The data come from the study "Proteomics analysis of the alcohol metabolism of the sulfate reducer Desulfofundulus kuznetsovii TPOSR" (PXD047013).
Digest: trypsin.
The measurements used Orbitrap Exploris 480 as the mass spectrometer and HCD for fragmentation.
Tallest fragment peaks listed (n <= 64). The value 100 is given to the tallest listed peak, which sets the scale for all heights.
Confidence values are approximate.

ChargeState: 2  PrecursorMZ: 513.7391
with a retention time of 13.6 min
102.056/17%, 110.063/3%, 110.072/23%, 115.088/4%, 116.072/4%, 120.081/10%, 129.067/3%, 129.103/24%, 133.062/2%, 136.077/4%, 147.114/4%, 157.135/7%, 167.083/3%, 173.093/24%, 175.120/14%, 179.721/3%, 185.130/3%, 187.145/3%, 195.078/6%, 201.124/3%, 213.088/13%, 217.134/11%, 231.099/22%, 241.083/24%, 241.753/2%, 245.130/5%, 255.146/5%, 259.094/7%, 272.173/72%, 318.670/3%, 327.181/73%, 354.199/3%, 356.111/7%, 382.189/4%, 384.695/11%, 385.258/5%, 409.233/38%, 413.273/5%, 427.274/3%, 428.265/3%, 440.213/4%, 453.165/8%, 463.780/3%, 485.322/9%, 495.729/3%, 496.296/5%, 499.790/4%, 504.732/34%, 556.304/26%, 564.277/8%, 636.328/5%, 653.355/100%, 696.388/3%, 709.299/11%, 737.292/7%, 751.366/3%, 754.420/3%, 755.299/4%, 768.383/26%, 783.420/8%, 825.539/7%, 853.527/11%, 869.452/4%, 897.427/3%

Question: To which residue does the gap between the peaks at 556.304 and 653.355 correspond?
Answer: The distance between the peaks is 97.051, which fits the residue mass of proline (P), 97.053.

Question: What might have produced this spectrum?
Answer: EEDPFHPR (very high, 99%)

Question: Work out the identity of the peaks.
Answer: a1 at 102.056 | imm H at 110.072 | imm F at 120.081 | y1 at 175.120 | int. DP at 213.088 | int. PF-CO at 217.134 | a2 at 231.099 | b2-H2O at 241.083 | int. PF at 245.130 | y2-NH3 at 255.146 | b2 at 259.094 | y2 at 272.173 | y5-NH3^2 at 318.670 | y5^2 at 327.181 | b3-H2O at 356.111 | int. PFH at 382.189 | y6^2 at 384.695 | y3 at 409.233 | y7-H2O^2 at 440.213 | b4-H2O at 453.165 | prec-H2O^2 at 504.732 | y4 at 556.304 | y5-NH3 at 636.328 | y5 at 653.355 | b6-H2O at 737.292 | b6 at 755.299 | y6 at 768.383 | y7 at 897.427

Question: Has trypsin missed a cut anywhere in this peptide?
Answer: No missed sites.